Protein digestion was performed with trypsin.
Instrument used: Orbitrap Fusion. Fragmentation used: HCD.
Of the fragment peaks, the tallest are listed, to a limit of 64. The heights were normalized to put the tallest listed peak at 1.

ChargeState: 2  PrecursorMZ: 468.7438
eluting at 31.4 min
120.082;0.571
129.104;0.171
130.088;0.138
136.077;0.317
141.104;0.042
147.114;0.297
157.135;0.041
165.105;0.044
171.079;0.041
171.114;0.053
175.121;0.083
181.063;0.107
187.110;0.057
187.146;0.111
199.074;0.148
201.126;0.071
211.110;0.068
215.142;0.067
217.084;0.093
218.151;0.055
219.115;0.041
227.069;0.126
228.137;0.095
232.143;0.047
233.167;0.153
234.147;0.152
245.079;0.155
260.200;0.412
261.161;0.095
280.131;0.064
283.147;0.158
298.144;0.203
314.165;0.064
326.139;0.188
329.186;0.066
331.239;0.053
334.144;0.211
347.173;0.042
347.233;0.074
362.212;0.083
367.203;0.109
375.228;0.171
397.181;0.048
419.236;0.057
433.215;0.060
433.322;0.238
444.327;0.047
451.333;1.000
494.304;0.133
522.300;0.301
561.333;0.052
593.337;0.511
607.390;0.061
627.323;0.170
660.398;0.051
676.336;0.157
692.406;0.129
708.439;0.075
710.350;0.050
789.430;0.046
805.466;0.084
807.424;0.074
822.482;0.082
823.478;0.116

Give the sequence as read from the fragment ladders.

Converting the precursor at m/z 468.7438 (2+) to neutral mass gives 935.473 Da.

Starting from water plus a proton (19.018), the y series reads from the C-terminus:
y1 147.114: +128.096 = K
y2 260.200: +113.086 = L/I
y3 375.228: +115.028 = D
y4 522.300: +147.072 = F
y5 593.337: +71.037 = A
y6 692.406: +99.069 = V
From the last y ion to the intact peptide (MH+): 244.07 = a gap consistent with D + E, or M(+15.99) + P

Reading, N- to C-terminus: {244.07}VAFDLK (unresolved stretches are given as masses). L stands for leucine or isoleucine, which have the same mass.

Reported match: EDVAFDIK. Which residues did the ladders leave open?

The gap of 244.07 is ED, calculated 244.070.
Its calculated mass is 935.460 Da, and the precursor gives 935.473.

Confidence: almost certain
Explained peaks: 120.082 imm. F | 129.104 y1-18 | 130.088 y1-17 | 147.114 y1 | 217.084 a2 | 227.069 b2-18 | 245.079 b2 | 260.200 y2 | 326.139 b3-18 | 334.144 int AFD | 375.228 y3 | 433.215 int DVAF | 522.300 y4 | 593.337 y5 | 692.406 y6 | 789.430 y7-18